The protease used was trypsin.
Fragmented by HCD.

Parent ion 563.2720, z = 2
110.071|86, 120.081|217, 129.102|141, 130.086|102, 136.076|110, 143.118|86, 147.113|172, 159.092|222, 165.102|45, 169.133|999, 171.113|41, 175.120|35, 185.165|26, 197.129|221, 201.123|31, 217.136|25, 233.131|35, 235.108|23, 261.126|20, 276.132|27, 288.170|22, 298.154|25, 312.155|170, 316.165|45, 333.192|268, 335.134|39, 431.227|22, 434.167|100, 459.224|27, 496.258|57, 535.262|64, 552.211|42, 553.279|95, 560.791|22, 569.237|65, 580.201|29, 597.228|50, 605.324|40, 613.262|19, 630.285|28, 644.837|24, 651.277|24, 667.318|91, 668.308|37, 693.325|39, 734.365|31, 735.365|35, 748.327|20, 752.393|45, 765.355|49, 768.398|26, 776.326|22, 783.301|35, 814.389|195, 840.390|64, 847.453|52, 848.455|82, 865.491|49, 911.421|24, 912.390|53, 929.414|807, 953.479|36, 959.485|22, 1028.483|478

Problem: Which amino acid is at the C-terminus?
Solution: The residue is lysine (K).

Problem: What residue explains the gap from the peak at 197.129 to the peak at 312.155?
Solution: The gap comes to 115.026. The residue that fits is aspartate (D), residue mass 115.027.

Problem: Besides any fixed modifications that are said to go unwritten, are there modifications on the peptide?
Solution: No reportable modification.

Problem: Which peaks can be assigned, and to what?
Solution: 147.113 -> y1 +K, 333.192 -> y2 +W, 496.258 -> y3 +Y, 553.279 -> y4 +G, 667.318 -> y5 +N, 814.389 -> y6 +F, 929.414 -> y7 +D, 1028.483 -> y8 +V, 197.129 -> b2 +PV, 312.155 -> b3 +D, 459.224 -> b4 +F, 630.285 -> b6 +NG, 129.102 -> y1-H2O, 130.086 -> y1-NH3, 316.165 -> y2-NH3, 912.390 -> y7-NH3, 613.262 -> b6-NH3, 776.326 -> b7-NH3, 169.133 -> a2, 431.227 -> a4, 335.134 -> NGY internal, 434.167 -> DFNG internal, 120.081 -> F immonium, 136.076 -> Y immonium, 159.092 -> W immonium

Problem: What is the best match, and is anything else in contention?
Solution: PVDFNGYWK
Reliability: 99%

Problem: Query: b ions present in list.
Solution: b2, b3, b4 and b6.

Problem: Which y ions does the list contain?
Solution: y1, y2, y3, y4, y5, y6, y7 and y8.